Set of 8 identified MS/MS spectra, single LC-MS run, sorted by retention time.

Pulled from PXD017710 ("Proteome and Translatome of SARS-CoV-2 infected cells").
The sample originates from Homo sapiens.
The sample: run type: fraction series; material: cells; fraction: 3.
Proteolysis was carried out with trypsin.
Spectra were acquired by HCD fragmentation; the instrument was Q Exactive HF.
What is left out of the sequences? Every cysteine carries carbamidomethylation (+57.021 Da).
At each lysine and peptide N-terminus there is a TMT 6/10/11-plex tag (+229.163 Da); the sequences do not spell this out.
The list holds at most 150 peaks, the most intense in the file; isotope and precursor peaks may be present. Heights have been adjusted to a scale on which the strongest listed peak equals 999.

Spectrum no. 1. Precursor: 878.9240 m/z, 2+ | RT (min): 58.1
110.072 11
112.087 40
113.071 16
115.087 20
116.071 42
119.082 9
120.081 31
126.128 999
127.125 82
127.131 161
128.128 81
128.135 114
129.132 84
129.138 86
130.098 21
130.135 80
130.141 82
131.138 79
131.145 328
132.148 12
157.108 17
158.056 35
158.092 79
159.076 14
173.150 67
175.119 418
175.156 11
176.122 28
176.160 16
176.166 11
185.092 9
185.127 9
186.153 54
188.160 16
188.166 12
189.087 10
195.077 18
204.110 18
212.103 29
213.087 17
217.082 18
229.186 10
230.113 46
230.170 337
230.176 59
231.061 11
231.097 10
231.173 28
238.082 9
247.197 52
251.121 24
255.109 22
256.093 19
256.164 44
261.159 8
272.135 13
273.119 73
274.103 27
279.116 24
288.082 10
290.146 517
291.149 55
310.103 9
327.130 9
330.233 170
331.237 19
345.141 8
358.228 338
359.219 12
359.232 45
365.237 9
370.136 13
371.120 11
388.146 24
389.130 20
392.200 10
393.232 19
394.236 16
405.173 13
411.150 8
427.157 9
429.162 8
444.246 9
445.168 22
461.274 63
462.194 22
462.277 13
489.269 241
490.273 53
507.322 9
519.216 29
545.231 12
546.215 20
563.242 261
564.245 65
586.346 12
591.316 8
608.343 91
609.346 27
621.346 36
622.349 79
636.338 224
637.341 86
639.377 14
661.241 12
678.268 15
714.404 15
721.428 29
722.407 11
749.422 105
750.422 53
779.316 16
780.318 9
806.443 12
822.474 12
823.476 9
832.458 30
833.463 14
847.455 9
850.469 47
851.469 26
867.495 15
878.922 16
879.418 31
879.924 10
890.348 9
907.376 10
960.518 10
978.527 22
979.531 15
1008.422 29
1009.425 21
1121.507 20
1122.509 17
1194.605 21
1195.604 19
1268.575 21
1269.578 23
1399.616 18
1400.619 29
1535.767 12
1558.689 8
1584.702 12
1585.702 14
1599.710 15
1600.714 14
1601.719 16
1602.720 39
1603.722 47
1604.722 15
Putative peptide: QMFLTQTDTGDDR
Confidence: secure
Marked peaks: 112.087 Imm-R-NH3, 120.081 Imm-F, 126.128 tag reporter, 127.125 tag reporter, 127.131 tag reporter, 128.128 tag reporter, 128.135 tag reporter, 129.132 tag reporter, 129.138 tag reporter, 130.135 tag reporter, 130.141 tag reporter, 131.138 tag reporter, 131.145 tag reporter, 132.148 tag reporter isotope, 157.108 y1-H2O, 158.092 y1-NH3, 159.076 internal TG, 175.119 y1, 176.122 y1 isotope, 189.087 internal TD-CO, 212.103 internal TQ-H2O, 217.082 internal TD, 230.113 internal TQ, 230.170 intact tag, 231.061 internal DD, 251.121 internal MF-CO, 256.093 internal DTG-H2O, 261.159 internal FL, 272.135 y2-H2O, 273.119 y2-NH3, 274.103 internal DTG, 279.116 internal MF, 288.082 internal GDD, 290.146 y2, 291.149 y2 isotope, 327.130 internal QTD-H2O, 330.233 a1, 331.237 a1 isotope, 345.141 internal QTD, 358.228 b1, 359.232 b1 isotope, 388.146 y3-NH3, 389.130 internal DTGD, 392.200 internal MFL, 405.173 y3, 444.246 internal LTQT, 445.168 y4-NH3, 461.274 a2, 462.194 y4, 462.277 a2 isotope, 489.269 b2, 490.273 b2 isotope, 545.231 y5-H2O, 546.215 y5-NH3, 563.242 y5, 564.245 y5 isotope, 608.343 a3, 609.346 a3 isotope, 636.338 b3, 637.341 b3 isotope, 661.241 y6-NH3, 678.268 y6, 721.428 a4, 749.422 b4, 750.422 b4 isotope, 779.316 y7, 780.318 y7 isotope, 822.474 a5, 823.476 a5 isotope, 832.458 b5-H2O, 833.463 b5-H2O isotope, 850.469 b5, 851.469 b5 isotope, 878.922 p++, 879.418 p++ isotope, 879.924 p++ 2nd isotope, 890.348 y8-NH3, 907.376 y8, 960.518 b6-H2O, 978.527 b6, 979.531 b6 isotope, 1008.422 y9, 1009.425 y9 isotope, 1121.507 y10, 1122.509 y10 isotope, 1194.605 b8, 1195.604 b8 isotope, 1268.575 y11, 1269.578 y11 isotope, 1399.616 y12, 1400.619 y12 isotope

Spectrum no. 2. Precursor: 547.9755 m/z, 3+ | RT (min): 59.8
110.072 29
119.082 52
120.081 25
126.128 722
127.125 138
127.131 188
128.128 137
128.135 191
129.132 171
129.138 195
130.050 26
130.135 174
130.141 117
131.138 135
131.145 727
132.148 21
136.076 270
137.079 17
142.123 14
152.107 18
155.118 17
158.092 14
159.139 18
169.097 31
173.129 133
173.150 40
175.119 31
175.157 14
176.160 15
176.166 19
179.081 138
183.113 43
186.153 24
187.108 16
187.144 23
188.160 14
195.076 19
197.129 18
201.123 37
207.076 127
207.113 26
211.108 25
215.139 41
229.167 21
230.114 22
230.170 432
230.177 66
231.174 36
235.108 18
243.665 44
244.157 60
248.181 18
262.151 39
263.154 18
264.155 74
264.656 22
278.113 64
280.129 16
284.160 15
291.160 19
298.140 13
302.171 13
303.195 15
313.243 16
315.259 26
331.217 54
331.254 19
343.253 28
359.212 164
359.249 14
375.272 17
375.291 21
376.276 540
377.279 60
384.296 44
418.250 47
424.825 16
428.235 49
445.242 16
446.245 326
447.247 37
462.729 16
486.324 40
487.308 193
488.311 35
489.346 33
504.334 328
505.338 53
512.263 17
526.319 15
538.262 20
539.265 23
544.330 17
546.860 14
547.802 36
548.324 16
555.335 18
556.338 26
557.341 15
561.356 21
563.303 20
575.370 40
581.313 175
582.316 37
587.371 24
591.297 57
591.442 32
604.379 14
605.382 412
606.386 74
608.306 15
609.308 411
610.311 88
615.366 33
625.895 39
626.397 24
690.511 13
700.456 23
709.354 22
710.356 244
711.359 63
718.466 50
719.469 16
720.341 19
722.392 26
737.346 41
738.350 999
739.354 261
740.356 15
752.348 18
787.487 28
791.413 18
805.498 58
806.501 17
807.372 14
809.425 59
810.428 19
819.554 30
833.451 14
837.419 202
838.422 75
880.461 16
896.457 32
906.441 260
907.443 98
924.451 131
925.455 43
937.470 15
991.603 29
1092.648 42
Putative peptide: ESYEVSLTQK
Confidence: secure
Marked peaks: 126.128 tag reporter, 127.125 tag reporter, 127.131 tag reporter, 128.128 tag reporter, 128.135 tag reporter, 129.132 tag reporter, 129.138 tag reporter, 130.135 tag reporter, 130.141 tag reporter, 131.138 tag reporter, 131.145 tag reporter, 132.148 tag reporter isotope, 136.076 Imm-Y, 137.079 Imm-Y isotope, 169.097 internal VS-H2O, 173.129 internal SL-CO, 183.113 internal SL-H2O, 187.108 internal VS, 187.144 internal LT-CO, 197.129 internal LT-H2O, 201.123 internal SL, 215.139 internal LT, 230.114 internal TQ, 230.170 intact tag, 231.174 intact tag isotope, 244.157 y2-NH3++, 284.160 internal SLT-H2O, 302.171 internal SLT, 303.195 y3++, 331.217 a1, 359.212 b1, 359.249 y1-NH3, 376.276 y1, 377.279 y1 isotope, 418.250 a2, 428.235 b2-H2O, 446.245 b2, 447.247 b2 isotope, 486.324 y2-H2O, 487.308 y2-NH3, 488.311 y2-NH3 isotope, 504.334 y2, 505.338 y2 isotope, 581.313 a3, 582.316 a3 isotope, 587.371 y3-H2O, 591.297 b3-H2O, 605.382 y3, 606.386 y3 isotope, 609.308 b3, 610.311 b3 isotope, 700.456 y4-H2O, 710.356 a4, 711.359 a4 isotope, 718.466 y4, 719.469 y4 isotope, 720.341 b4-H2O, 738.350 b4, 739.354 b4 isotope, 740.356 b4 2nd isotope, 787.487 y5-H2O, 805.498 y5, 806.501 y5 isotope, 809.425 a5, 810.428 a5 isotope, 837.419 b5, 838.422 b5 isotope, 896.457 a6, 906.441 b6-H2O, 907.443 b6-H2O isotope, 924.451 b6, 925.455 b6 isotope

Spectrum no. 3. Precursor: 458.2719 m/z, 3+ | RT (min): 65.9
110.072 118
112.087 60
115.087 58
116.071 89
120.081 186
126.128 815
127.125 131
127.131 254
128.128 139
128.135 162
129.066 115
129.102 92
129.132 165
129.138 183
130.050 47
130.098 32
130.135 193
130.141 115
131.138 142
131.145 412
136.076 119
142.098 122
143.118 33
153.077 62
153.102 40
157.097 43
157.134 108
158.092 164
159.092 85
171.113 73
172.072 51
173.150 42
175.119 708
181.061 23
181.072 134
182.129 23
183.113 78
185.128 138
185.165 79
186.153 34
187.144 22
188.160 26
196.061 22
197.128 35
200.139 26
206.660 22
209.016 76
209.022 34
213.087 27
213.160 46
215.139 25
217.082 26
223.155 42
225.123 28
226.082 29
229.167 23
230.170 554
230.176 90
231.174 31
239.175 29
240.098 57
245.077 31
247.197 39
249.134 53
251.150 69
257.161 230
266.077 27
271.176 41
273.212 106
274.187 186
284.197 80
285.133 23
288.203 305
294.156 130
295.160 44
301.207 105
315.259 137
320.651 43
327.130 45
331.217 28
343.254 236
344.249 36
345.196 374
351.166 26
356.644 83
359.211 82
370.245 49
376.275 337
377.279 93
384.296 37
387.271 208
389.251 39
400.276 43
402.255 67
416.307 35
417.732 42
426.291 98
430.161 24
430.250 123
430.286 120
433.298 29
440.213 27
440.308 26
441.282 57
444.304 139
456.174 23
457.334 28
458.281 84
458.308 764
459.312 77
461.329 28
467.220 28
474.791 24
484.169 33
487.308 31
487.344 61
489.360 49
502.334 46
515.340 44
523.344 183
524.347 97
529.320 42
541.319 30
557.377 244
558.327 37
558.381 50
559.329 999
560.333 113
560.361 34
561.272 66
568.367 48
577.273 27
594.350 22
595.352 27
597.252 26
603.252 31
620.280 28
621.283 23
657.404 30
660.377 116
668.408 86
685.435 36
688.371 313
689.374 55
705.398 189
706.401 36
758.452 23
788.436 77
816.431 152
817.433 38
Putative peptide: LTDEQVALVR
Confidence: secure
Marked peaks: 112.087 Imm-R-NH3, 126.128 tag reporter, 127.125 tag reporter, 127.131 tag reporter, 128.128 tag reporter, 128.135 tag reporter, 129.132 tag reporter, 129.138 tag reporter, 130.135 tag reporter, 130.141 tag reporter, 131.138 tag reporter, 131.145 tag reporter, 158.092 y1-NH3, 175.119 y1, 230.170 intact tag, 231.174 intact tag isotope, 257.161 y2-NH3, 274.187 y2, 284.197 internal VAL, 315.259 a1, 343.254 b1, 370.245 y3-NH3, 387.271 y3, 416.307 a2, 426.291 b2-H2O, 441.282 y4-NH3, 444.304 b2, 541.319 b3-H2O, 557.377 y5, 558.381 y5 isotope, 559.329 b3, 560.333 b3 isotope, 660.377 a4, 668.408 y6-NH3, 685.435 y6, 688.371 b4, 689.374 b4 isotope, 788.436 a5, 816.431 b5, 817.433 b5 isotope

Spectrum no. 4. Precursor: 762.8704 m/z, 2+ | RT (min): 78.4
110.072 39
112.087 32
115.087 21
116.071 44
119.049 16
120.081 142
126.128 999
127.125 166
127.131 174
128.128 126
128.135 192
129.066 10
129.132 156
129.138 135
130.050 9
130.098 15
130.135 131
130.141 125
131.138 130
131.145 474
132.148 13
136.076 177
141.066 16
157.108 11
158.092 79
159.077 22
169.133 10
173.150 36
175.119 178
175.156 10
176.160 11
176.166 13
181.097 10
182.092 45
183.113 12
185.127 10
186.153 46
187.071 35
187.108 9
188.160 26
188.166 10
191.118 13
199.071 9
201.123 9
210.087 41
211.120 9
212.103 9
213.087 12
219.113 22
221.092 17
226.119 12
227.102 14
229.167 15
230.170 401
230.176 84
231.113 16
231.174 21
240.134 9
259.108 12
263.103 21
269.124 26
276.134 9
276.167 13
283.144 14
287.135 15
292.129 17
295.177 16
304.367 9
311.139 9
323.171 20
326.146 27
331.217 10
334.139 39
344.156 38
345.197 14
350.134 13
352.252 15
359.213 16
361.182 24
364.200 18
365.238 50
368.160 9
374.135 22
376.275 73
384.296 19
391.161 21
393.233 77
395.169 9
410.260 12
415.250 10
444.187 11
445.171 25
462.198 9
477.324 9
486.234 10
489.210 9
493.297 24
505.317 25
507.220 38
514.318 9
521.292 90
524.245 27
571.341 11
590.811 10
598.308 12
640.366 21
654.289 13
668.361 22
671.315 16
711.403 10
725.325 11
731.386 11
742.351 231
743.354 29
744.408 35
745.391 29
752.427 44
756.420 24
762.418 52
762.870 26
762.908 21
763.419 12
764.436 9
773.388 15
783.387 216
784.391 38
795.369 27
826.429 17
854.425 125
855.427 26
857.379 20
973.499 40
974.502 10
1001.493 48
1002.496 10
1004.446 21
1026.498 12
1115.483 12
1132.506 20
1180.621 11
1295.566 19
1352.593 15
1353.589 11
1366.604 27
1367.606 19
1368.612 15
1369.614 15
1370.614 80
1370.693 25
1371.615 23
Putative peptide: YQFDAFYGER
Confidence: secure
Marked peaks: 112.087 Imm-R-NH3, 120.081 Imm-F, 126.128 tag reporter, 127.125 tag reporter, 127.131 tag reporter, 128.128 tag reporter, 128.135 tag reporter, 129.132 tag reporter, 129.138 tag reporter, 130.135 tag reporter, 130.141 tag reporter, 131.138 tag reporter, 131.145 tag reporter, 132.148 tag reporter isotope, 136.076 Imm-Y, 157.108 y1-H2O, 158.092 y1-NH3, 159.077 internal DA-CO, 175.119 y1, 187.071 internal DA, 191.118 internal AF-CO, 219.113 internal AF, 221.092 internal YG, 230.170 intact tag, 231.174 intact tag isotope, 263.103 internal FD, 276.134 internal QF, 283.144 internal FY-CO, 287.135 y2-NH3, 311.139 internal FY, 334.139 internal FDA, 344.156 y3-NH3, 350.134 internal YGE, 361.182 y3, 365.238 a1, 368.160 internal FYG, 391.161 internal QFD, 393.233 b1, 462.198 internal QFDA, 493.297 a2, 507.220 y4-NH3, 521.292 b2, 524.245 y4, 640.366 a3, 654.289 y5-NH3, 668.361 b3, 671.315 y5, 725.325 y6-NH3, 742.351 y6, 743.354 y6 isotope, 762.870 p++, 783.387 b4, 784.391 b4 isotope, 826.429 a5, 854.425 b5, 855.427 b5 isotope, 857.379 y7, 973.499 a6, 974.502 a6 isotope, 1001.493 b6, 1002.496 b6 isotope, 1004.446 y8, 1115.483 y9-NH3, 1132.506 y9

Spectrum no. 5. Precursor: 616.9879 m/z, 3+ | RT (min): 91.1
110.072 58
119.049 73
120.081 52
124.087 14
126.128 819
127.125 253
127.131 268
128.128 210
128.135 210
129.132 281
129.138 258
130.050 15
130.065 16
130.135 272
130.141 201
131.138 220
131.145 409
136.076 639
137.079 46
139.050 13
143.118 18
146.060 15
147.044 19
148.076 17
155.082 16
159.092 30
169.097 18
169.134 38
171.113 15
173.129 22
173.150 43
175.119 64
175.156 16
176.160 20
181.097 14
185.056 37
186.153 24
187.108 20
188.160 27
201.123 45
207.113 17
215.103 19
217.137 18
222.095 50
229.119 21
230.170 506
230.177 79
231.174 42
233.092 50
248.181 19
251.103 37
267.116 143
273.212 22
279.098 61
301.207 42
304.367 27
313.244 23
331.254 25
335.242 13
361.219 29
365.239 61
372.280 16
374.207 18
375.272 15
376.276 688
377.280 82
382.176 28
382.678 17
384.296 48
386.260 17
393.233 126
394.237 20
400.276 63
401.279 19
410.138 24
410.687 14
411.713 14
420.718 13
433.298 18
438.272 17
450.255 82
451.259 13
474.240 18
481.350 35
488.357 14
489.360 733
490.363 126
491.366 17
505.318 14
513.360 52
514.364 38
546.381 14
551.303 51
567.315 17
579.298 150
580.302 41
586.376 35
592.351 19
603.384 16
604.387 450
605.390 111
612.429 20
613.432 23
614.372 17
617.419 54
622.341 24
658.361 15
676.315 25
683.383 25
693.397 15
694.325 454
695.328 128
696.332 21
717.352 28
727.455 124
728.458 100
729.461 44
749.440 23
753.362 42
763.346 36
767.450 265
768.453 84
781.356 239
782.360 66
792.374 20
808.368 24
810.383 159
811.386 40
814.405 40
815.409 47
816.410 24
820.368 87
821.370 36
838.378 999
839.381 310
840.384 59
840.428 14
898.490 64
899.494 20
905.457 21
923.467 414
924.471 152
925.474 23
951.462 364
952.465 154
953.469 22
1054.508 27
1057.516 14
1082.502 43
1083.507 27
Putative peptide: YGEDSGLMYDLK
Confidence: secure
Marked peaks: 126.128 tag reporter, 127.125 tag reporter, 127.131 tag reporter, 128.128 tag reporter, 128.135 tag reporter, 129.132 tag reporter, 129.138 tag reporter, 130.135 tag reporter, 130.141 tag reporter, 131.138 tag reporter, 131.145 tag reporter, 136.076 Imm-Y, 137.079 Imm-Y isotope, 143.118 internal GL-CO, 171.113 internal GL, 201.123 internal DL-CO, 229.119 internal DL, 230.170 intact tag, 231.174 intact tag isotope, 251.103 internal YD-CO, 279.098 internal YD, 365.239 a1, 376.276 y1, 377.280 y1 isotope, 393.233 b1, 394.237 b1 isotope, 410.138 internal MYD, 450.255 b2, 451.259 b2 isotope, 489.360 y2, 490.363 y2 isotope, 491.366 y2 2nd isotope, 551.303 a3, 579.298 b3, 580.302 b3 isotope, 586.376 y3-H2O, 604.387 y3, 605.390 y3 isotope, 676.315 b4-H2O, 694.325 b4, 695.328 b4 isotope, 696.332 b4 2nd isotope, 749.440 y4-H2O, 753.362 a5, 763.346 b5-H2O, 767.450 y4, 768.453 y4 isotope, 781.356 b5, 782.360 b5 isotope, 810.383 a6, 811.386 a6 isotope, 820.368 b6-H2O, 821.370 b6-H2O isotope, 838.378 b6, 839.381 b6 isotope, 840.384 b6 2nd isotope, 898.490 y5, 899.494 y5 isotope, 923.467 a7, 924.471 a7 isotope, 925.474 a7 2nd isotope, 951.462 b7, 952.465 b7 isotope, 953.469 b7 2nd isotope, 1054.508 a8, 1082.502 b8, 1083.507 b8 isotope

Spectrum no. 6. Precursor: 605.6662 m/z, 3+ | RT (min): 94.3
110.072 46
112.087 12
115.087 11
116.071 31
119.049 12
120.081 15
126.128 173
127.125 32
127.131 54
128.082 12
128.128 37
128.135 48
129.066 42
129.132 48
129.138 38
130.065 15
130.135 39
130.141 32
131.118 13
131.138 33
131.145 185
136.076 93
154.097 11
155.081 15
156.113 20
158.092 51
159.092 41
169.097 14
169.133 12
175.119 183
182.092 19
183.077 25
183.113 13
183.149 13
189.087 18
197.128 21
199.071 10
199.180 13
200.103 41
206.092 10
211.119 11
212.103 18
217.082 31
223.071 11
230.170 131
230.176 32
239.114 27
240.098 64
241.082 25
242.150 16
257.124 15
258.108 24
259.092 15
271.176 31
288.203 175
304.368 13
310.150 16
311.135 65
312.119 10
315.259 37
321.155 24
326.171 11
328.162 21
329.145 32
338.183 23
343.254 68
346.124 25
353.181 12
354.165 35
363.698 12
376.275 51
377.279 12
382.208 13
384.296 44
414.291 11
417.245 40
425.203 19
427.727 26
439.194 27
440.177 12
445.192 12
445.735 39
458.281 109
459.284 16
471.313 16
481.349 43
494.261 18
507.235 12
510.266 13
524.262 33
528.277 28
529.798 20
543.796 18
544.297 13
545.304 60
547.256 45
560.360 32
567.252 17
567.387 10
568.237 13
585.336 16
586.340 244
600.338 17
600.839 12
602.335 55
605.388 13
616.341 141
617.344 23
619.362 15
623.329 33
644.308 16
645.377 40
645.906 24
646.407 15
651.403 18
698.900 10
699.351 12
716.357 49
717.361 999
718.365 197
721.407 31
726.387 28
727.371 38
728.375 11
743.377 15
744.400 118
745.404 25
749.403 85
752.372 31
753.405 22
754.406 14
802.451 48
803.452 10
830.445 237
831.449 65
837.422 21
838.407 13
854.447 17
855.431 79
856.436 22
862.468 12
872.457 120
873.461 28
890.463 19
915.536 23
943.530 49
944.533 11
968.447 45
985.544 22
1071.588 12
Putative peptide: LDSGDLLQQAQEIR
Confidence: secure
Marked peaks: 112.087 Imm-R-NH3, 126.128 tag reporter, 127.125 tag reporter, 127.131 tag reporter, 128.128 tag reporter, 128.135 tag reporter, 129.132 tag reporter, 129.138 tag reporter, 130.135 tag reporter, 130.141 tag reporter, 131.138 tag reporter, 131.145 tag reporter, 158.092 y1-NH3, 175.119 y1, 200.103 internal QA, 230.170 intact tag, 240.098 internal QE-H2O, 242.150 internal LQ, 257.124 internal QQ, 258.108 internal QE, 271.176 y2-NH3, 288.203 y2, 311.135 internal AQE-H2O, 315.259 a1, 328.162 internal QQA, 329.145 internal AQE, 343.254 b1, 363.698 y6-H2O++, 417.245 y3, 427.727 y7-H2O++, 458.281 b2, 459.284 b2 isotope, 528.277 y4-NH3, 602.335 b4, 616.341 y5, 617.344 y5 isotope, 699.351 b5-H2O, 717.361 b5, 718.365 b5 isotope, 726.387 y6-H2O, 727.371 y6-NH3, 728.375 y6-NH3 isotope, 744.400 y6, 745.404 y6 isotope, 802.451 a6, 803.452 a6 isotope, 830.445 b6, 831.449 b6 isotope, 854.447 y7-H2O, 855.431 y7-NH3, 856.436 y7-NH3 isotope, 872.457 y7, 873.461 y7 isotope, 915.536 a7, 943.530 b7, 944.533 b7 isotope, 985.544 y8, 1071.588 b8
Another precursor seems to contribute: IAGDYVSEEVWYR, 3+, precursor 605.98. Ions: 338.183 y2, 414.291 b2, 471.313 b3, 524.262 y3, 586.340 b4, 623.329 y4, 749.403 b5, 752.372 y5, 968.447 y7

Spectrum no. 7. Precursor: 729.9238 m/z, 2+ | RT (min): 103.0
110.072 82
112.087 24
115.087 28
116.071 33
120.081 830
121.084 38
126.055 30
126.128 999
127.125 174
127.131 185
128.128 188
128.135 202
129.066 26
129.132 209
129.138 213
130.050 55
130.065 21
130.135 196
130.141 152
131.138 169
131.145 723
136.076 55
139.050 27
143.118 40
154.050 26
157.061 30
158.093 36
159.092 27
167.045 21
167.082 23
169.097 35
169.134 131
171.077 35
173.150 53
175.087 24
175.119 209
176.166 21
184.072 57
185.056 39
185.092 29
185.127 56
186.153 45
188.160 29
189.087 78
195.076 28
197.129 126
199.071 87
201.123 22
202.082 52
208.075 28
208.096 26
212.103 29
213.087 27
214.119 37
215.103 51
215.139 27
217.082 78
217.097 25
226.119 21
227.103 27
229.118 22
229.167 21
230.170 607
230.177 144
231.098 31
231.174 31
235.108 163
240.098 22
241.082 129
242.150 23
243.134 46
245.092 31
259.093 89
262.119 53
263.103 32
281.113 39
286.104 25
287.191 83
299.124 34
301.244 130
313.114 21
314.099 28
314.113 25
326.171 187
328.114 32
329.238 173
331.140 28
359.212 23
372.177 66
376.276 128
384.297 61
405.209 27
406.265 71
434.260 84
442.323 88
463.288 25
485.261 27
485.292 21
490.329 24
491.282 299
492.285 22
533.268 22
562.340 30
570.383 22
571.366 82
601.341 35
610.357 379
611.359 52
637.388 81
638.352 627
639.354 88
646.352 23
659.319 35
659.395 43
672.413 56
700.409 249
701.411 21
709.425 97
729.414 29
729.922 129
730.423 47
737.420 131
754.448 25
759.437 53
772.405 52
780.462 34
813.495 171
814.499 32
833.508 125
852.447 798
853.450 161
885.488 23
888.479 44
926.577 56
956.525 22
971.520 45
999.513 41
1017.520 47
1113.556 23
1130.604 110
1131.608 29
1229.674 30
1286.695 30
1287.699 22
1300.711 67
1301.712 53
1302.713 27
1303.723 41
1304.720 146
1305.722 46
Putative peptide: VIEELLQTER
Confidence: secure
Marked peaks: 112.087 Imm-R-NH3, 126.128 tag reporter, 127.125 tag reporter, 127.131 tag reporter, 128.128 tag reporter, 128.135 tag reporter, 129.132 tag reporter, 129.138 tag reporter, 130.135 tag reporter, 130.141 tag reporter, 131.138 tag reporter, 131.145 tag reporter, 158.093 y1-NH3, 175.119 y1, 230.170 intact tag, 231.174 intact tag isotope, 301.244 a1, 329.238 b1, 405.209 y3, 442.323 b2, 533.268 y4, 571.366 b3, 646.352 y5, 672.413 a4, 700.409 b4, 701.411 b4 isotope, 729.922 p++, 730.423 p++ isotope, 759.437 y6, 813.495 b5, 814.499 b5 isotope, 888.479 y7, 926.577 b6, 999.513 y8-H2O, 1017.520 y8, 1130.604 y9, 1131.608 y9 isotope

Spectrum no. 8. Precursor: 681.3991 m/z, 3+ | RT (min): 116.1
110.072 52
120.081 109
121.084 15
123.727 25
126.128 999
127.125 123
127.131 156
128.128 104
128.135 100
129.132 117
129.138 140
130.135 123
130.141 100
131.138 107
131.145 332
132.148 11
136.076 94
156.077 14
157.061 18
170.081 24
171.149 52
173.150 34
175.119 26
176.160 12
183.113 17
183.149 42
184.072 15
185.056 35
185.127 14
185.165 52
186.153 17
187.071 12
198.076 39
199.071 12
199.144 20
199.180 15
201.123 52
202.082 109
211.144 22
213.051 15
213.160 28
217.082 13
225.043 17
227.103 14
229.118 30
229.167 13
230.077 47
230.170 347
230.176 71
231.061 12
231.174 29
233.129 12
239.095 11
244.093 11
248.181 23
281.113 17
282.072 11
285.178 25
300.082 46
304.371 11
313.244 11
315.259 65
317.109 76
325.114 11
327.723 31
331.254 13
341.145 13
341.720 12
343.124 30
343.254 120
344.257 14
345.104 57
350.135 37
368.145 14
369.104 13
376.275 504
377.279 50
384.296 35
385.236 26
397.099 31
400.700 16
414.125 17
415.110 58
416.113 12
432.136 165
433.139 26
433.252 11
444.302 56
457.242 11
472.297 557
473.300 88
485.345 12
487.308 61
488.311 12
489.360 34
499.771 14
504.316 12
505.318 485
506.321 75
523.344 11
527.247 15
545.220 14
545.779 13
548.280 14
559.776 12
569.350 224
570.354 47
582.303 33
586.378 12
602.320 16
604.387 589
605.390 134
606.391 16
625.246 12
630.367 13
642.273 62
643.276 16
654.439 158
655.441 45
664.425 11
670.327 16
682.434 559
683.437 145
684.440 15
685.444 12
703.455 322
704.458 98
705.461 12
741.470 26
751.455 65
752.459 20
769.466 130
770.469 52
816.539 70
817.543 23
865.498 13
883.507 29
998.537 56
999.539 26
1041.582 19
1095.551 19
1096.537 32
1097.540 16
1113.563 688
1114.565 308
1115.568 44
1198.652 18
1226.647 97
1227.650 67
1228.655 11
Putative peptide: LEPISNDDLLVVEK
Confidence: secure
Marked peaks: 126.128 tag reporter, 127.125 tag reporter, 127.131 tag reporter, 128.128 tag reporter, 128.135 tag reporter, 129.132 tag reporter, 129.138 tag reporter, 130.135 tag reporter, 130.141 tag reporter, 131.138 tag reporter, 131.145 tag reporter, 132.148 tag reporter isotope, 171.149 internal VV-CO, 183.113 internal IS-H2O, 183.149 internal PI-CO, 184.072 internal SN-H2O, 185.165 internal LV-CO, 199.144 internal VV, 201.123 internal IS, 202.082 internal SN, 211.144 internal PI, 213.160 internal LV, 227.103 internal EP, 229.118 internal DL, 230.077 internal ND, 230.170 intact tag, 231.061 internal DD, 231.174 intact tag isotope, 315.259 a1, 317.109 internal SND, 343.254 b1, 344.257 b1 isotope, 345.104 internal NDD, 376.275 y1, 377.279 y1 isotope, 432.136 internal SNDD, 433.139 internal SNDD isotope, 444.302 a2, 472.297 b2, 473.300 b2 isotope, 487.308 y2-H2O, 488.311 y2-H2O isotope, 505.318 y2, 506.321 y2 isotope, 527.247 internal PISND, 569.350 b3, 570.354 b3 isotope, 586.378 y3-H2O, 604.387 y3, 605.390 y3 isotope, 606.391 y3 2nd isotope, 642.273 internal PISNDD, 643.276 internal PISNDD isotope, 664.425 b4-H2O, 685.444 y4-H2O, 703.455 y4, 704.458 y4 isotope, 705.461 y4 2nd isotope, 741.470 a5, 751.455 b5-H2O, 752.459 b5-H2O isotope, 769.466 b5, 770.469 b5 isotope, 816.539 y5, 817.543 y5 isotope, 865.498 b6-H2O, 883.507 b6, 998.537 b7, 999.539 b7 isotope, 1095.551 b8-H2O, 1096.537 b8-NH3, 1097.540 b8-NH3 isotope, 1113.563 b8, 1114.565 b8 isotope, 1115.568 b8 2nd isotope, 1198.652 a9, 1226.647 b9, 1227.650 b9 isotope, 1228.655 b9 2nd isotope